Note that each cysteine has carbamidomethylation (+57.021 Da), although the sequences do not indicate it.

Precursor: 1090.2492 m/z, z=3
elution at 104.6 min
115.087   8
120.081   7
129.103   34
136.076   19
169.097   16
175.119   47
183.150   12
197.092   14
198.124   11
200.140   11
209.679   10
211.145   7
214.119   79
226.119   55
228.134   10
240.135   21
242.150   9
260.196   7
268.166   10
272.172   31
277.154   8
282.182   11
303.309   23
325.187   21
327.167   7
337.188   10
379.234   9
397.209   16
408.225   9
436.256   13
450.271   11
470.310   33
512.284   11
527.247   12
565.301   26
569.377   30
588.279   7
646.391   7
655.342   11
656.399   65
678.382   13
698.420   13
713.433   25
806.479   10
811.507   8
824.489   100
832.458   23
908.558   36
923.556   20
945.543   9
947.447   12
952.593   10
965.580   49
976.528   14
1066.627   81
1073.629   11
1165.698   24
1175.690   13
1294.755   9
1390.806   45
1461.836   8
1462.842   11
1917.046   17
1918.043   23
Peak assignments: y1 at 175.119, y4 at 470.310, y5 at 569.377, y6 at 698.420, y7 at 811.507, y8 at 908.558, y9 at 965.580, y10 at 1066.627, y11 at 1165.698, y13 at 1390.806, y14 at 1461.836, y18 at 1917.046, b2 at 214.119, b6 at 512.284, b2-NH3 at 197.092, int. IGG at 228.134, int. GPI at 268.166, int. PQV at 325.187, int. PQT at 327.167, int. GPIE at 397.209, int. SYIY at 527.247, imm. Y at 136.076, y14 isotope at 1462.842, y18 isotope at 1918.043
Putative IDs:
#1 VNIGGAGSYIYEKPQTEAPQVTGPIEVPVVR - fairly confident
Modifications: none
Formula: C147H234N38O46
Error: +3.6 ppm
Share of listed intensity explained: 46%
Bonds covered: 14 of 30
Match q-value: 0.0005
From protein: Cysteine-rich protein 2 (Crip2, Q9DCT8)
Residues: 67-97
Neutral mass: 3267.726 Da

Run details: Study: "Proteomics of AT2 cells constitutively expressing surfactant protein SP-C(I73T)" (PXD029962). The sample derives from Mus musculus. Proteomic comparison of isolated lung alveolar type 2 cells from postnatal day 21 mice. Mice carry the surfactant protein C I73T knock-in mutation, with or without AT2-specific Emc3 deletion, and are compared with controls. The aim is to see how Emc3 loss changes the proteome altered by the mutation. The sample: strain: C57BL/6J; material: isolated lung alveolar type 2 cells; genotype: wild type (WT/CreERT). The protease used was trypsin. Instrument: Q Exactive HF (fragmentation by HCD).